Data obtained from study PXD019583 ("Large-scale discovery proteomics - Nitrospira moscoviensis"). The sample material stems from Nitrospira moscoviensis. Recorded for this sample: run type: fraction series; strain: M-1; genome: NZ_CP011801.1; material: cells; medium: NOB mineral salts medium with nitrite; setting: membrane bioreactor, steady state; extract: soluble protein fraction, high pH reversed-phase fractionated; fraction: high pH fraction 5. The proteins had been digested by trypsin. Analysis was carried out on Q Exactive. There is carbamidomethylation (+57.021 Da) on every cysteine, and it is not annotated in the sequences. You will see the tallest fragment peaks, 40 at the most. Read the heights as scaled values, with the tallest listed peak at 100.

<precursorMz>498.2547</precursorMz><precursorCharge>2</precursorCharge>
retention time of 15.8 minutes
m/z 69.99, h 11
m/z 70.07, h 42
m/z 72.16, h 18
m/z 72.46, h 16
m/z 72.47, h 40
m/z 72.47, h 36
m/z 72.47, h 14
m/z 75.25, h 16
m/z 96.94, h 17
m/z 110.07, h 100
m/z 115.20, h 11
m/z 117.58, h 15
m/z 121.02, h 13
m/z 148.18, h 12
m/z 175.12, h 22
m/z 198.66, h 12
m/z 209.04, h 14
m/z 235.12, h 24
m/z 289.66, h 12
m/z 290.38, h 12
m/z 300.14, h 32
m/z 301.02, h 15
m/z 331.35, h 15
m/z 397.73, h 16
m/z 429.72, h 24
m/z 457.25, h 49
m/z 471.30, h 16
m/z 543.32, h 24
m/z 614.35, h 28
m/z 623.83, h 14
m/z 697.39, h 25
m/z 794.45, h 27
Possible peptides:
1) HPM(ox)APALSR [confident, 99%]
Modifications: oxidation on M3; Matched intensity: 41%; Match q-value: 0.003; Residues the ladder does not order: P5-S8
Fragment annotation:
* 70.07 = immonium P
* 110.07 = immonium H
* 175.12 = y1
* 235.12 = b2
* 397.73 = y8-CH4SO++
* 429.72 = y8++
* 543.32 = y5
* 614.35 = y6
* 794.45 = y8-CH4SO